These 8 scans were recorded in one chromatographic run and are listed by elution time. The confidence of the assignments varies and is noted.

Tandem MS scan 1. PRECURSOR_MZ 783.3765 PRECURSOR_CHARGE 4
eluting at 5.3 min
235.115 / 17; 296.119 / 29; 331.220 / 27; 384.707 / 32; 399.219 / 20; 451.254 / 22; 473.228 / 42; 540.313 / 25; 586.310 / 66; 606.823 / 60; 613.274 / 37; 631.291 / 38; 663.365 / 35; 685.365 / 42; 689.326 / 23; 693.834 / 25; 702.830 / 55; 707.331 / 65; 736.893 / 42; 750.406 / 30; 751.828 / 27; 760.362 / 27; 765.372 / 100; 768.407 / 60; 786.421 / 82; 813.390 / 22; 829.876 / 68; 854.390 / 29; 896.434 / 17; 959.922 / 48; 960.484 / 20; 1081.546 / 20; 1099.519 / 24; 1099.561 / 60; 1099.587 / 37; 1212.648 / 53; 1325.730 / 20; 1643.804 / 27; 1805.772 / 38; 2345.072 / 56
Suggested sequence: HPTHLVTPSEILM[+15.9949]GVSS[+79.9663]AEASITTEDRR [0.40]; or HPTHLVTPSEILM[+15.9949]GVS[+79.9663]SAEASITTEDRR [0.40]; or HPTHLVTPSEILM[+15.9949]GVSSAEAS[+79.9663]ITTEDRR [0.05]
Annotated peaks under the best match: b(2) (235.115), y(2) (331.220), b(7)-H2O²⁺ (384.707), b(4) (473.228), b(5) (586.310), b(11)²⁺ (606.823), b(12)²⁺ (663.365), b(6) (685.365), y(13)-H3PO4²⁺ (702.830), b(13)²⁺ (736.893), y(13)²⁺ (751.828), y(6)-NH3 (760.362), b(7)-H2O (768.407), b(7) (786.421), y(15)²⁺ (829.876), y(16)-H3PO4²⁺ (854.390), y(17)²⁺ (959.922), y(8)-NH3 (960.484), b(10)-H2O (1081.546), b(10) (1099.561), b(11) (1212.648), b(12) (1325.730), y(16) (1805.772), y(21) (2345.072)

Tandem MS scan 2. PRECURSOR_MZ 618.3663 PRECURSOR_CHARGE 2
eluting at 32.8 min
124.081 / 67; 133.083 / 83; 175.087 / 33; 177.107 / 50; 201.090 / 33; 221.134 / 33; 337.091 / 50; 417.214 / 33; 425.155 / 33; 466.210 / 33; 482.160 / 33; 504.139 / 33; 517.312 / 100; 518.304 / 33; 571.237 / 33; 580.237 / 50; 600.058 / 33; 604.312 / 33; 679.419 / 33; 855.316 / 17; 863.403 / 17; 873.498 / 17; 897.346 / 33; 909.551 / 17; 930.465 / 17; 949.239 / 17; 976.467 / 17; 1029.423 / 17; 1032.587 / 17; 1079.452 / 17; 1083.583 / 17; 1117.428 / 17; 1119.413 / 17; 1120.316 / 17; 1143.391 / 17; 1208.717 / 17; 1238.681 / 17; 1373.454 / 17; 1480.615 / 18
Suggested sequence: no reliable match

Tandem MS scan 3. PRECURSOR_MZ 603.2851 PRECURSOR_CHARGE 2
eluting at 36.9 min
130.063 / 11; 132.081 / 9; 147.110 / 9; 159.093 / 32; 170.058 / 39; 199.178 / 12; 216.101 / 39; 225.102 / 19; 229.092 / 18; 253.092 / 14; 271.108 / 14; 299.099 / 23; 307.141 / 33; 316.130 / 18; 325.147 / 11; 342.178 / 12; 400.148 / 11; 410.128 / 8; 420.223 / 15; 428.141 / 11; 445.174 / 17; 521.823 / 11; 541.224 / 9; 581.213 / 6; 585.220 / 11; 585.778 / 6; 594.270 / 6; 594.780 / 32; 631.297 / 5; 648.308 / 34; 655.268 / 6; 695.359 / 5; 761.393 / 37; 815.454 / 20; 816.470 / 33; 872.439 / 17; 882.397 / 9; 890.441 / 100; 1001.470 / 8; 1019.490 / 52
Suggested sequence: WEELNNLC[+57.0215]K [0.98]
Annotated peaks: W immonium (159.093), internal NN (229.092), y(2) (307.141), b(2) (316.130), internal LNN (342.178), y(3) (420.223), b(3) (445.174), prec-H2O²⁺ (594.270), prec-NH3²⁺ (594.780), y(5)-NH3 (631.297), y(5) (648.308), b(5)-NH3 (655.268), y(6) (761.393), y(7)-H2O (872.439), b(7)-NH3 (882.397), y(7) (890.441), y(8)-H2O (1001.470), y(8) (1019.490)

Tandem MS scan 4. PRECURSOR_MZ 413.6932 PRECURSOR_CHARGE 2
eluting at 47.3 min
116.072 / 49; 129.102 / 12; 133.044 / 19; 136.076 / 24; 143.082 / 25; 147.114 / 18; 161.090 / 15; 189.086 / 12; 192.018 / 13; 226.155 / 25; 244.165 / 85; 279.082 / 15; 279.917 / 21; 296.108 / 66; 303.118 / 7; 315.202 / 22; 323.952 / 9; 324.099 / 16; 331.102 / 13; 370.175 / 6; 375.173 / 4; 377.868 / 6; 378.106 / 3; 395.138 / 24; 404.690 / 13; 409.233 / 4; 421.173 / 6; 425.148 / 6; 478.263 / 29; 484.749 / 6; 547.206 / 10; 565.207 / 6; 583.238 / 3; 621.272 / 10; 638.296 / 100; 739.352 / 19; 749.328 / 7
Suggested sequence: STC[+57.0215]YAPK [0.98]
Annotated peaks: y(1)-H2O (129.102), C(cam) immonium (133.044), Y immonium (136.076), y(1) (147.114), a(2) (161.090), b(2) (189.086), y(2)-H2O (226.155), y(2) (244.165), internal C[+57.0215]Y-CO (296.108), y(3) (315.202), internal C[+57.0215]Y (324.099), b(3)-H2O (331.102), y(6)²⁺ (370.175), internal C[+57.0215]YA (395.138), prec-H2O²⁺ (404.690), internal TC[+57.0215]Y (425.148), y(4) (478.263), b(5)-H2O (565.207), y(5)-NH3 (621.272), y(5) (638.296), y(6) (739.352)

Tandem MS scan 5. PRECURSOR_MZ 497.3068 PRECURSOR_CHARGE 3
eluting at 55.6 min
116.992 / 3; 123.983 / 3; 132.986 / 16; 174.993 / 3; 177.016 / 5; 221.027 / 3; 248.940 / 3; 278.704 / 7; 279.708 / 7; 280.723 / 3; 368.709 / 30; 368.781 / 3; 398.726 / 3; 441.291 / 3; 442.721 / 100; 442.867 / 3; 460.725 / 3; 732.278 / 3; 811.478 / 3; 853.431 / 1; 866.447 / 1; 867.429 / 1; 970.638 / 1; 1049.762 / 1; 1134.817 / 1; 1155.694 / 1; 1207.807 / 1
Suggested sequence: none found

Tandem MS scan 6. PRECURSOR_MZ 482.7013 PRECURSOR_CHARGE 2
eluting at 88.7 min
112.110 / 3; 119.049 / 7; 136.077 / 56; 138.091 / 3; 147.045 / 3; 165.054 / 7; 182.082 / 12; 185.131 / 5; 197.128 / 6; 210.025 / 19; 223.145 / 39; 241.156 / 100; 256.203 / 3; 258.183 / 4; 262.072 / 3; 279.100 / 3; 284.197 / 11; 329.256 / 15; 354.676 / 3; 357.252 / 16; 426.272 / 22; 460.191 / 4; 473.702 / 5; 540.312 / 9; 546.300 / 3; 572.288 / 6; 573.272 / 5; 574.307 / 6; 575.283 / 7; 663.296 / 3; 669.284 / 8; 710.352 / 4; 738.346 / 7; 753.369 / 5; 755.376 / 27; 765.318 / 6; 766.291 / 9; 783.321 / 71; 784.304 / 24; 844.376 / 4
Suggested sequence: no peptide assigned

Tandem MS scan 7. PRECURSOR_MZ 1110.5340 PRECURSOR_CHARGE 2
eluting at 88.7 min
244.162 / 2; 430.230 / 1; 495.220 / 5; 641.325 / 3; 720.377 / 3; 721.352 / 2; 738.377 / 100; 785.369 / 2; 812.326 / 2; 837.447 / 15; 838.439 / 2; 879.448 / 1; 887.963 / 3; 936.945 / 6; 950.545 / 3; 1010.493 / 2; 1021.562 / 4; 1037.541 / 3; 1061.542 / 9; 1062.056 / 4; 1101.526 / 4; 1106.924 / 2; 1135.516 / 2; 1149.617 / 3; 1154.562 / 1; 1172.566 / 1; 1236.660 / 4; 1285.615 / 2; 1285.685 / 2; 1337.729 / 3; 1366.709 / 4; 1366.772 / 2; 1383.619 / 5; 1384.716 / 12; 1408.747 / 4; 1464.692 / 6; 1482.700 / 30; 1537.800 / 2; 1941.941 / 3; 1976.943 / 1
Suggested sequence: LSFPS[+79.9663]AEATSQAIVPPNGEPK [0.98]
Annotated peaks: y(2) (244.162), y(4) (430.230), internal PPNGE (495.220), y(6) (641.325), y(7)-H2O (720.377), y(7)-NH3 (721.352), y(7) (738.377), b(8)-H3PO4 (785.369), b(7) (812.326), y(8) (837.447), y(18)-H3PO4²⁺ (887.963), y(18)²⁺ (936.945), y(9) (950.545), y(19)²⁺ (1010.493), y(10) (1021.562), prec-H3PO4²⁺ (1061.542), prec-H2O²⁺ (1101.526), y(11) (1149.617), b(12)-H3PO4 (1172.566), y(12) (1236.660), y(13) (1337.729), b(13) (1383.619), b(14)-H3PO4 (1384.716), y(14) (1408.747), b(14)-H2O (1464.692), b(14) (1482.700), y(15) (1537.800)

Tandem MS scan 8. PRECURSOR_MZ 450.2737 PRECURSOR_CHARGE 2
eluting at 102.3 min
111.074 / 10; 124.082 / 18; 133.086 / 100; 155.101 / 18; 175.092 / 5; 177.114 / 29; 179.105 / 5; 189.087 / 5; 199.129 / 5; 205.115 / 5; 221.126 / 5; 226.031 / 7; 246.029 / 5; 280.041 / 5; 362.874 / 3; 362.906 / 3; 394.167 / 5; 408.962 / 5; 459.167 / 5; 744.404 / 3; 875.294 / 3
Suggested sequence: none found

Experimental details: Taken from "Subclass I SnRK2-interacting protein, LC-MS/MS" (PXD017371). Organism: Arabidopsis thaliana. Subclass I SnRK2-GFP or GFP-only expressing Arabidopsis seedlings were treated with mannitol and immunoprecipitated with anti-GFP beads to find interacting proteins. Identified by LC-MS/MS, with GFP-only plants as the control for nonspecific binders. Recorded for this sample: material: seedlings, GFP immunoprecipitate; extract: anti-GFP co-immunoprecipitation. Digest: trypsin. For these measurements the instrument was TripleTOF 5600.